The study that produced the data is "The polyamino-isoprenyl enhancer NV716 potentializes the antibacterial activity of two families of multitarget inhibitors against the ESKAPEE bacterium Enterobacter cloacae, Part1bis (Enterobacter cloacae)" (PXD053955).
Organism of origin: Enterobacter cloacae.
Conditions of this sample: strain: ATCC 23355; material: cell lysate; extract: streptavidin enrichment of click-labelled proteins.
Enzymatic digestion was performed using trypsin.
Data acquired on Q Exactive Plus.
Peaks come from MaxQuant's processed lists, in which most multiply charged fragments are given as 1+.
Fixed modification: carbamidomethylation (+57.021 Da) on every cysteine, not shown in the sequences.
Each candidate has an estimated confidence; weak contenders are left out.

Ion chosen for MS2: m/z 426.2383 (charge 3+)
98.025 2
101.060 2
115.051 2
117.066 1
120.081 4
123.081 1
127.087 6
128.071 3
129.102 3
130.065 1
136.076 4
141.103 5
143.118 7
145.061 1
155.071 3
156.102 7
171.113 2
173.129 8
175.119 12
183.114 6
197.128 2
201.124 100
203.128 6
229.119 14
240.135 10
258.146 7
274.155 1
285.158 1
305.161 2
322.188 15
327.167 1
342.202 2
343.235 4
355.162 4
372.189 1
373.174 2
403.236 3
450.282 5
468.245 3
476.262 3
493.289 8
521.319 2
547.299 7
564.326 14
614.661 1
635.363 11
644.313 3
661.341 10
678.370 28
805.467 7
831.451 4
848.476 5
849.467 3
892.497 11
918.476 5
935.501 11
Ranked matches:
#1 DIISGINAK[Carbamyl]FR (confidence 0.90)
Modifications: carbamylation on K9; Calculated mass: 1275.6935 Da; Share of listed intensity explained: 71%; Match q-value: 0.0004; Order not fixed by the main ion series: D1-I2, G5-I6
Interpreted peaks: 117.07 int SG-CO; 120.08 imm(F); 143.12 int GI-CO; 145.06 int SG; 171.11 int GI; 175.12 y1; 201.12 a2; 229.12 b2; 240.14 int ISG-H2O; 258.15 int ISG; 274.16 y4-NH3(2+); 285.16 int GIN; 305.16 y2-NH3; 322.19 y2; 342.20 b3; 372.19 int SGIN; 468.25 b5-H2O; 476.26 y3-NH3; 493.29 y3; 547.30 y4-NH3; 564.33 y4; 661.34 y5-NH3; 678.37 y5; 831.45 y7-NH3; 848.48 y7; 918.48 y8-NH3; 935.50 y8